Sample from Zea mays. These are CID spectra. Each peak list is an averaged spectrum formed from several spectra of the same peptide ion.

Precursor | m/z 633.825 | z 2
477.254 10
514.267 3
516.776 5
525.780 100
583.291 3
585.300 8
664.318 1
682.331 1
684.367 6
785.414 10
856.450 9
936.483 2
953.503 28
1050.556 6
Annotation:
- y4, 514.267
- y5, 585.300
- y6, 684.367
- y7, 785.414
- y8, 856.450
- y9, 953.503
- y9++, 477.254
- y10, 1050.556
- y10++, 525.780
- y11++, 583.291
- b7, 682.331
- y9-NH3, 936.483
- y10-H2O++, 516.776
- b7-H2O, 664.318
Candidates, best first:
- TDPPATVATHTR, probability 99%
Molecular formula: C53H87N17O19 | Calculated mass: 1265.6364 Da